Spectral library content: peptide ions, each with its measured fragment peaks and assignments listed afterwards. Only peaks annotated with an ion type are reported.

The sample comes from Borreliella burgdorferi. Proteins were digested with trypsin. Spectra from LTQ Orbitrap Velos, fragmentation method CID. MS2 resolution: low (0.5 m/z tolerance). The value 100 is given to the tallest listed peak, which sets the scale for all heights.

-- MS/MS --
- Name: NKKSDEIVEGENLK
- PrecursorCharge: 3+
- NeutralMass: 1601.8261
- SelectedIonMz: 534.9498
    [351.7:3] = b6(2+)
    [374.4:3] = y3
    [394.6:35] = y7(2+)
    [408.5:26] = b7(2+)
    [451.4:2] = y8(2+)
    [457.9:58] = b8(2+)
    [503.4:5] = y4
    [522.4:35] = b9(2+)
    [529.1:18] = precursor-H2O(3+)
    [560.3:55] = y5
    [561.3:13] = y5+i
    [573.3:12] = b5 or y10(2+)
    [671.4:12] = y6-H2O
    [681.1:11] = y12(2+)
    [689.4:100] = y6
    [690.4:25] = y6+i
    [702.4:7] = b6
    [788.4:48] = y7
    [789.5:16] = y7+i
    [815.4:19] = b7
    [816.5:6] = b7+i
    [901.5:3] = y8
    [914.6:4] = b8
ID confidence: 99%

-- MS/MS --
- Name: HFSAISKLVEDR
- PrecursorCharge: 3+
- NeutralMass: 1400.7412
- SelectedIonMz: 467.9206
    [175.1:14] = y1
    [257.3:10] = a2
    [285.3:29] = b2
    [290.2:42] = y2
    [316.5:7] = y5(2+)
    [354.3:6] = b3-H2O
    [380.5:14] = y6(2+)
    [419.3:53] = y3
    [420.3:14] = y3+i
    [423.7:21] = y7(2+)
    [434.0:70] = b8-H2O(2+)
    [443.1:37] = b8(2+)
    [462.1:66] = precursor-H2O(3+)
    [492.5:13] = b9(2+)
    [516.0:7] = y9(2+)
    [518.3:77] = y4
    [519.3:19] = y4+i
    [556.4:62] = b5
    [557.4:30] = b5+i
    [559.5:100] = y10(2+)
    [614.5:37] = b11(2+)
    [625.4:14] = b6-H2O
    [631.4:69] = y5
    [632.7:87] = y11(2+)
    [643.4:25] = b6
    [644.4:8] = b6+i
    [759.5:11] = y6
    [771.4:21] = b7
ID confidence: 99%